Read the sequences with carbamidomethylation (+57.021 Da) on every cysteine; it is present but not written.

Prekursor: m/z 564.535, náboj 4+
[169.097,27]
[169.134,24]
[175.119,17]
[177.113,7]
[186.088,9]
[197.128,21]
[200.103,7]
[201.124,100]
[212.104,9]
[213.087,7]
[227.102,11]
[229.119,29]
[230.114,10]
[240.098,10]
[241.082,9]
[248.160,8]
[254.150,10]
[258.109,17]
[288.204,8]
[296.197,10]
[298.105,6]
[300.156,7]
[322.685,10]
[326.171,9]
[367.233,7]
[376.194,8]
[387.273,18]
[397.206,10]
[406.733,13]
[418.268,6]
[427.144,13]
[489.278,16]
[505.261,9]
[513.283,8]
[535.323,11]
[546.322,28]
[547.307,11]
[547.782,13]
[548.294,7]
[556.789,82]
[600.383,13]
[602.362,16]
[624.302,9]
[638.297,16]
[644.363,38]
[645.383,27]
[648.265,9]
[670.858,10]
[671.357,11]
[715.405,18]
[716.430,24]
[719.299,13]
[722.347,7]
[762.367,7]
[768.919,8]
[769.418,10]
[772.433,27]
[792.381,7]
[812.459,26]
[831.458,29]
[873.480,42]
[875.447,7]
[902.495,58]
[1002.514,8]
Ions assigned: nothing assigned
Match: unassigned
Precursor neutral mass: 2254.111 Da

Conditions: Digestion of the proteins employed trypsin. MS2 spectra: HCD, acquired on Orbitrap Exploris 240.